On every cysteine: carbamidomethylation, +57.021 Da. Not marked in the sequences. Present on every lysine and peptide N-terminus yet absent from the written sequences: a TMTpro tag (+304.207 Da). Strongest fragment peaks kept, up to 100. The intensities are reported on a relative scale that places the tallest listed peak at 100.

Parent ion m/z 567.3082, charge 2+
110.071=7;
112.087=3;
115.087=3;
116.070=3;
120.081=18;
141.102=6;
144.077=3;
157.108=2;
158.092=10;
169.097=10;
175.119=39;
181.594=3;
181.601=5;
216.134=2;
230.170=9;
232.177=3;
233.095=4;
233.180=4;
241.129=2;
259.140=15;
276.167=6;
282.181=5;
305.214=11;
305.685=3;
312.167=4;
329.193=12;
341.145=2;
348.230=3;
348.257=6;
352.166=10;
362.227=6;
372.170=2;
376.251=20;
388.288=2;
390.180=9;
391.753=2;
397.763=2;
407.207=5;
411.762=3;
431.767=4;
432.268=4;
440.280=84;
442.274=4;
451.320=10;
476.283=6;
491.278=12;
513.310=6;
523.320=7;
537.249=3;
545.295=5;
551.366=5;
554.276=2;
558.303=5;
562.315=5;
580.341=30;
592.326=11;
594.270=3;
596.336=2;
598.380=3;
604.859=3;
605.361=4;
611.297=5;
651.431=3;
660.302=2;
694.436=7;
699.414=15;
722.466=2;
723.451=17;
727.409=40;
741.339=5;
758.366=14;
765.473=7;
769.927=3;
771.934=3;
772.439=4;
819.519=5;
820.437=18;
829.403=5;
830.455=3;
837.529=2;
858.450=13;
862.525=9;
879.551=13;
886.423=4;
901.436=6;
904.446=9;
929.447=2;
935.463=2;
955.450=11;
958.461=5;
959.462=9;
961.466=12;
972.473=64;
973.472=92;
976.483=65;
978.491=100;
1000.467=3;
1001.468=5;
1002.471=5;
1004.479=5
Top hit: AFGFMTR
Estimated probability: 99%
Close rivals: none in contention
Chemical formula: C46[13C]7H81N11[15N]2O12S
Share of listed intensity explained: 28%
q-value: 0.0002
Taxon: Mus musculus
Residues the ladder does not order: none
Fragment assignments:
imm. R-17 112.087
imm. F 120.081
y1-18 157.108
y1-17 158.092
y1 175.119
y2-17 259.140
y2 276.167
cleaved tag 305.214
a1 348.257
int. FGF 352.166
b1 376.251
y3-17 390.180
y3 407.207
b2 523.320
y4-17 537.249
y4 554.276
precursor-18(2+) 558.303
b3 580.341
y5-17 594.270
y5 611.297
a4 699.414
b4 727.409
y6-17 741.339
y6 758.366
a5 830.455
b5 858.450

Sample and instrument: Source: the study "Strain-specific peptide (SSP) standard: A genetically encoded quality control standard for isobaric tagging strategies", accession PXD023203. The material is from Mus musculus. Mouse liver proteins digested with trypsin, peptides labelled with TMTpro 16-plex, pooled 1:1 across channels, C18 SPE; Orbitrap Eclipse LC-MS with hrMS2, SPS-MS3 or RTS-MS3 acquisition, with or without FAIMS. Recorded for this sample: material: liver; mixed channels: liver from 8 mouse strains (129S1/SvImJ, A/J, C57BL/6J, CAST/EiJ, NOD/ShiLtJ, NZO/HlLtJ, PWK/PhJ, WSB/EiJ). Cleaved with trypsin. Spectra were acquired by HCD fragmentation; the instrument was Orbitrap Eclipse.